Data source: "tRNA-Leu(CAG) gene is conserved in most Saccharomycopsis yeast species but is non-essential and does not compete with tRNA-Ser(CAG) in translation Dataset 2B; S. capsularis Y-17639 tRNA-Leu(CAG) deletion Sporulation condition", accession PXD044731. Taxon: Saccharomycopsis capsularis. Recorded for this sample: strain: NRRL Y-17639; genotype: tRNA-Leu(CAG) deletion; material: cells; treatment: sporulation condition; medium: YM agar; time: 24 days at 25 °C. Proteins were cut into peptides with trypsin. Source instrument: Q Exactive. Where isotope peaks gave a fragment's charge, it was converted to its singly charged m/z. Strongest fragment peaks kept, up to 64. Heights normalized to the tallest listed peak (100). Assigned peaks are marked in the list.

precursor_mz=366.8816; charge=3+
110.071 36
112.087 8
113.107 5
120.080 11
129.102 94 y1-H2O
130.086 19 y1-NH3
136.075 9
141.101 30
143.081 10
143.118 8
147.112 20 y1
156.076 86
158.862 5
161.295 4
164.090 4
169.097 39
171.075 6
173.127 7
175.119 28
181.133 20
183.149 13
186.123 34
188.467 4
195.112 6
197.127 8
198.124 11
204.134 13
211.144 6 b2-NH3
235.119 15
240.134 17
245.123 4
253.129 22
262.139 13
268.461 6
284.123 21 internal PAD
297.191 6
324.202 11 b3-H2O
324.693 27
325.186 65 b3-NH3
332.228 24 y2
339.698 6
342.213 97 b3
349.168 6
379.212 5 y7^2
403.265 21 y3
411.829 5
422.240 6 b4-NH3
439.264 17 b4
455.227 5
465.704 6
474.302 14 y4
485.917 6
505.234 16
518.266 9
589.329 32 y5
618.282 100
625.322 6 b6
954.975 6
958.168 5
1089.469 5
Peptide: KVNPADAAK(cam)K, moderate, 70%